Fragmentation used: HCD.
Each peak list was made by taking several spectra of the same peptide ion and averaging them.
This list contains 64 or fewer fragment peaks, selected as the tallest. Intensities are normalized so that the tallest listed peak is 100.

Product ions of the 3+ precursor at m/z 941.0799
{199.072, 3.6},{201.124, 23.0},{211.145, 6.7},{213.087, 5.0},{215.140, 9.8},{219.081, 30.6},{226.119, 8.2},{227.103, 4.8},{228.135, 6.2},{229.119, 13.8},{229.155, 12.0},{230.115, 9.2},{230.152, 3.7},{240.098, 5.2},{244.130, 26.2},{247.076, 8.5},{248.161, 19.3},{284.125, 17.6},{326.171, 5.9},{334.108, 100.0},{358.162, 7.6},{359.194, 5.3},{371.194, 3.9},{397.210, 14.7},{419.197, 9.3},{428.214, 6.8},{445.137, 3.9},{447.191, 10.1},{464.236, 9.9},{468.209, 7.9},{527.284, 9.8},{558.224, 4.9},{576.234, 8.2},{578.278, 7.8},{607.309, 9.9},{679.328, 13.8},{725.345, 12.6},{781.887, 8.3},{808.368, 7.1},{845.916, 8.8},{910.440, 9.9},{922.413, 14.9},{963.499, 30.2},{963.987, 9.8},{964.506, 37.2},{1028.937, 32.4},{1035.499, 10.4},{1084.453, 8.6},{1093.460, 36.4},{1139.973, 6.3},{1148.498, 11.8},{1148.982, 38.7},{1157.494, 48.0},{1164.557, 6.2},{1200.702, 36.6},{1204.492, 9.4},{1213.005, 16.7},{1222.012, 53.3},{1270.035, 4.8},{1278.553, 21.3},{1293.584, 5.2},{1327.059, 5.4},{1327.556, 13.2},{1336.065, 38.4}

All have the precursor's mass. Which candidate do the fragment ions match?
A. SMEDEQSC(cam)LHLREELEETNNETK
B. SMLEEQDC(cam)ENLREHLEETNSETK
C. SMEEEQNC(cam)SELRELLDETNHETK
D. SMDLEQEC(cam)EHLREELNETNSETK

The answer is D. Matched b and y ions per candidate: 3 for A, 6 for B, 2 for C and 14 for D.

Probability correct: 0.99
Peak labels: 219.081 b_2 | 230.152 y_2-18 | 248.161 y_2 | 334.108 b_3 | 358.162 int. DLE | 359.194 y_3-18 | 371.194 int. LEQ | 419.197 a_4 | 447.191 b_4 | 464.236 y_4 | 558.224 b_5-18 | 576.234 b_5 | 578.278 y_5 | 679.328 y_6 | 725.345 y_12(2+) | 781.887 y_13(2+) | 808.368 y_7 | 922.413 y_8 | 1035.499 y_9 | 1293.584 y_11